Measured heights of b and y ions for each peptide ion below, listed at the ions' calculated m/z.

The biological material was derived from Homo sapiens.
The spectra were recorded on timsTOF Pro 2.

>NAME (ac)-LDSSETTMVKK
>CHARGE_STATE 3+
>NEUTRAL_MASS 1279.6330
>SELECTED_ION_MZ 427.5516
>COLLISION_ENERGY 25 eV
354.210 | 50 <y(6)^2>
358.161 | 29 <b(3)>
374.276 | 35 <y(3)>
418.731 | 58 <y(7)^2>
462.247 | 61 <y(8)^2>
505.317 | 51 <y(4)>
505.763 | 65 <y(9)^2>
563.276 | 52 <y(10)^2>
606.364 | 100 <y(5)>
707.412 | 45 <y(6)>
836.455 | 34 <y(7)>
923.487 | 19 <y(8)>

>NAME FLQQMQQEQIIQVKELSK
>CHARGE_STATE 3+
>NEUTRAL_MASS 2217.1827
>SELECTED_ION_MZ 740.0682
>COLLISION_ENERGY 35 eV
234.145 | 79 <y(2)>
347.229 | 51 <y(3)>
472.792 | 59 <y(8)^2>
517.277 | 23 <b(4)>
593.364 | 63 <y(10)^2>
604.366 | 38 <y(5)>
657.885 | 22 <y(11)^2>
703.435 | 21 <y(6)>
785.944 | 37 <y(13)^2>
831.493 | 59 <y(7)>
851.464 | 45 <y(14)^2>
915.493 | 100 <y(15)^2>
936.488 | 55 <b(15)^2>
944.578 | 31 <y(8)>
979.522 | 44 <y(16)^2>
1036.064 | 46 <y(17)^2>
1161.536 | 20 <b(9)>

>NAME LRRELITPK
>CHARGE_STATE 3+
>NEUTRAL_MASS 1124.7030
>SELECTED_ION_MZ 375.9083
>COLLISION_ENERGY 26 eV
244.166 | 38 <y(2)>
278.172 | 91 <b(4)^2>
334.714 | 50 <b(5)^2>
345.213 | 40 <y(3)>
391.256 | 90 <b(6)^2>
441.780 | 100 <b(7)^2>
490.306 | 46 <b(8)^2>
555.336 | 35 <b(4)>
571.381 | 26 <y(5)>
668.420 | 24 <b(5)>
700.424 | 12 <y(6)>
781.504 | 27 <b(6)>

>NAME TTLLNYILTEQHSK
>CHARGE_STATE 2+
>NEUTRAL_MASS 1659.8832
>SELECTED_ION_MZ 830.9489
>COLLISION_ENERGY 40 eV
234.145 | 55 <y(2)>
316.187 | 69 <b(3)>
371.204 | 62 <y(3)>
429.271 | 46 <b(4)>
499.262 | 43 <y(4)>
543.314 | 41 <b(5)>
628.305 | 65 <y(5)>
706.377 | 68 <b(6)>
729.353 | 100 <y(6)>
819.461 | 24 <b(7)>
842.437 | 33 <y(7)>
932.545 | 20 <b(8)>
955.521 | 69 <y(8)>
1033.593 | 18 <b(9)>
1118.584 | 26 <y(9)>
1162.635 | 22 <b(10)>
1232.627 | 56 <y(10)>
1345.711 | 18 <y(11)>
1427.753 | 41 <b(12)>
1458.795 | 26 <y(12)>

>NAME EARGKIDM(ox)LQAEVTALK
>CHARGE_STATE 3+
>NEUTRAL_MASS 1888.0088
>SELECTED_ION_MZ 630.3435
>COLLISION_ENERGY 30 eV
366.219 | 91 <y(7)^2>
459.229 | 89 <b(8)^2>
486.790 | 73 <y(9)^2>
515.771 | 86 <b(9)^2>
617.821 | 7 <y(11)^2>
731.430 | 42 <y(7)>
770.416 | 79 <b(7)>
815.417 | 100 <b(15)^2>
859.488 | 76 <y(8)>
871.959 | 55 <b(16)^2>
917.451 | 55 <b(8)>
972.572 | 46 <y(9)>
1030.535 | 48 <b(9)>
1158.594 | 73 <b(10)>

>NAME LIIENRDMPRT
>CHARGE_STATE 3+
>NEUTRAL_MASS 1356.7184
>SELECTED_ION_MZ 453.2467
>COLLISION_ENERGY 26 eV
445.219 | 34 <y(7)^2>
469.302 | 15 <b(4)>
504.260 | 32 <y(4)>
509.740 | 50 <y(8)^2>
566.282 | 100 <y(9)^2>
619.287 | 20 <y(5)>
622.824 | 41 <y(10)^2>

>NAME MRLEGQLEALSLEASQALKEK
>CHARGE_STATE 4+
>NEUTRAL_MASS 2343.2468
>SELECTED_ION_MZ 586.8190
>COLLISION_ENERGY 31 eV
276.155 | 37 <y(2)>
402.235 | 64 <y(7)^2>
414.723 | 100 <b(7)^2>
437.753 | 40 <y(8)^2>
502.275 | 42 <y(9)^2>
517.334 | 40 <y(4)>
530.276 | 56 <b(4)>
558.817 | 45 <y(10)^2>
587.297 | 29 <b(5)>
588.372 | 24 <y(5)>
602.333 | 61 <y(11)^2>
658.875 | 47 <y(12)^2>
694.393 | 30 <y(13)^2>
715.356 | 52 <b(6)>
716.430 | 39 <y(6)>
758.914 | 5 <y(14)^2>
803.462 | 74 <y(7)>
828.440 | 20 <b(7)>
874.499 | 47 <y(8)>
957.482 | 25 <b(8)>
1003.542 | 55 <y(9)>
1028.519 | 32 <b(9)>
1116.626 | 19 <y(10)>
1141.603 | 38 <b(10)>
1203.658 | 43 <y(11)>
1228.635 | 19 <b(11)>

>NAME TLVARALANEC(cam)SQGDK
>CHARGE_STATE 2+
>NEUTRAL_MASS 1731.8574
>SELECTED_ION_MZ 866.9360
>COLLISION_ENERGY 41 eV
262.140 | 100 <y(2)>
319.161 | 69 <y(3)>
447.220 | 48 <y(4)>
541.346 | 62 <b(5)>
694.282 | 62 <y(6)>
725.467 | 42 <b(7)>
796.504 | 54 <b(8)>
910.547 | 33 <b(9)>
1039.589 | 9 <b(10)>
1199.620 | 65 <b(11)>
1414.711 | 59 <b(13)>
1419.665 | 31 <y(13)>

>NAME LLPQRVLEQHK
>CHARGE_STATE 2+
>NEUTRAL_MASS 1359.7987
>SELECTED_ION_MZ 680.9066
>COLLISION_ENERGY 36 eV
227.175 | 21 <b(2)>
284.172 | 33 <y(2)>
412.230 | 69 <y(3)>
541.273 | 29 <y(4)>
608.388 | 28 <b(5)>
654.357 | 46 <y(5)>
707.456 | 39 <b(6)>
753.425 | 43 <y(6)>
820.540 | 56 <b(7)>
909.526 | 56 <y(7)>
949.583 | 99 <b(8)>
1037.585 | 26 <y(8)>
1077.641 | 100 <b(9)>
1134.638 | 76 <y(9)>
1214.700 | 34 <b(10)>
1247.722 | 14 <y(10)>

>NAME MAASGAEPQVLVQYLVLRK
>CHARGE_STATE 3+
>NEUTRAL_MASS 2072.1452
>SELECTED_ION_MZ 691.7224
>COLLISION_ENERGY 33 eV
274.122 | 47 <b(3)>
418.175 | 36 <b(5)>
489.213 | 45 <b(6)>
515.366 | 38 <y(4)>
679.930 | 31 <y(11)^2>
728.456 | 50 <y(12)^2>
792.977 | 55 <y(13)^2>
828.496 | 64 <y(14)^2>
857.007 | 50 <y(15)^2>
900.523 | 51 <y(16)^2>
919.572 | 30 <y(7)>
936.041 | 100 <y(17)^2>
942.435 | 46 <b(10)>
971.560 | 46 <y(18)^2>
1018.641 | 53 <y(8)>
1131.725 | 32 <y(9)>
1230.793 | 27 <y(10)>
1455.905 | 34 <y(12)>

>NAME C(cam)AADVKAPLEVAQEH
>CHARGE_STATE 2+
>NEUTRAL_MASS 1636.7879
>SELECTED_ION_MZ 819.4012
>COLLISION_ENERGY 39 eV
303.112 | 41 <b(3)>
418.139 | 90 <b(4)>
484.215 | 41 <y(4)>
517.208 | 100 <b(5)>
583.283 | 80 <y(5)>
645.302 | 94 <b(6)>
716.340 | 71 <b(7)>
922.463 | 65 <y(8)>
926.476 | 49 <b(9)>
993.500 | 80 <y(9)>
1055.519 | 56 <b(10)>
1121.595 | 64 <y(10)>
1220.663 | 96 <y(11)>
1225.625 | 38 <b(12)>
1335.690 | 23 <y(12)>
1482.726 | 66 <b(14)>